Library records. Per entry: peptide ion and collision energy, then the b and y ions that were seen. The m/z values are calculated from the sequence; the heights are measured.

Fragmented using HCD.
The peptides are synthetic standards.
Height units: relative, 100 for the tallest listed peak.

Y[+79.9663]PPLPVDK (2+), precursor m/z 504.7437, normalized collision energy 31
147.113 5 y1+
262.140 14 y2+
334.703 7 y6++
341.090 27 b2+
361.208 2 y3+
383.229 60 y7++
438.142 3 b3+
458.261 89 y4+
551.227 5 b4+
571.345 9 y5+
668.398 100 y6+
765.451 9 y7+

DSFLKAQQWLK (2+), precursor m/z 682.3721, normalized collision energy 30
147.113 57 y1+
203.066 13 b2+
260.197 49 y2+
350.135 78 b3+
446.276 27 y3+
451.266 21 y7++
459.738 5 b8++
463.219 26 b4+
507.808 24 y8++
552.777 8 b9++
574.335 16 y4+
581.343 40 y9++
591.314 6 b5+
609.319 5 b10++
624.859 53 y10++
662.351 17 b6+
702.393 22 y5+
773.430 100 y6+
790.409 18 b7+
901.525 86 y7+
918.468 54 b8+
1014.609 37 y8+
1104.547 23 b9+
1161.678 5 y9+
1217.631 14 b10+

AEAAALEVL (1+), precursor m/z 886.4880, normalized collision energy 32
132.102 7 y1+
201.087 31 b2+
231.170 25 y2+
272.124 97 b3+
343.161 94 b4+
360.213 4 y3+
414.198 100 b5+
527.282 65 b6+
656.325 44 b7+
755.393 12 b8+
815.451 5 y8+